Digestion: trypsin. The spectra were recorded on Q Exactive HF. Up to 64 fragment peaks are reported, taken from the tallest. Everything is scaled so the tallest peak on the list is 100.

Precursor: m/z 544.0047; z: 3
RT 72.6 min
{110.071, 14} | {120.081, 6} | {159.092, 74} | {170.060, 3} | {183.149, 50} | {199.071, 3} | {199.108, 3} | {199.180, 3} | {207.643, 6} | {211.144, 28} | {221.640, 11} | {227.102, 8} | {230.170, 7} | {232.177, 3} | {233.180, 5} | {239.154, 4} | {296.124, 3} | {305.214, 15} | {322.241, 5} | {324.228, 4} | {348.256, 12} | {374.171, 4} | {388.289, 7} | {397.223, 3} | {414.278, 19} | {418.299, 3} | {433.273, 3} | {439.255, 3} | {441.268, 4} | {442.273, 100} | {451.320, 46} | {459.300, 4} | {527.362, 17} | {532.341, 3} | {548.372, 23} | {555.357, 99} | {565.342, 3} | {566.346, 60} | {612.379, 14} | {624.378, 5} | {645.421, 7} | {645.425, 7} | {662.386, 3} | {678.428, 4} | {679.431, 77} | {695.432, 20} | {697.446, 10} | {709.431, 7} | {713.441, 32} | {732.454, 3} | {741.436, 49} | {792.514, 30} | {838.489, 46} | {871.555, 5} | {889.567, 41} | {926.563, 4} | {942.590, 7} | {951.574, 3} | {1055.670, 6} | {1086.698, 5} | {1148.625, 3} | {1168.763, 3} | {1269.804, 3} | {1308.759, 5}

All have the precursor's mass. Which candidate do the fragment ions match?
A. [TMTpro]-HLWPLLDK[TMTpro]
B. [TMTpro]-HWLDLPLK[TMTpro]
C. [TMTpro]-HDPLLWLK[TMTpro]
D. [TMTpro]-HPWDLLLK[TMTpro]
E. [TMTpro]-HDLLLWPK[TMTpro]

Selected: A, [TMTpro]-HLWPLLDK[TMTpro]. Matched ions (b and y): 11 for A, 5 for B, 3 for C, 3 for D and 4 for E.

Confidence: near certain
Peak assignments:
* 110.071 = immonium H
* 159.092 = immonium W
* 183.149 = internal PL-CO
* 211.144 = internal PL
* 221.640 = b1++
* 305.214 = tag ion
* 324.228 = internal PLL
* 397.223 = internal LWP
* 414.278 = a1
* 439.255 = internal PLLD
* 442.273 = b1
* 451.320 = y1
* 527.362 = a2
* 555.357 = b2
* 566.346 = y2
* 679.431 = y3
* 713.441 = a3
* 741.436 = b3
* 792.514 = y4
* 838.489 = b4
* 871.555 = y5-H2O
* 889.567 = y5
* 951.574 = b5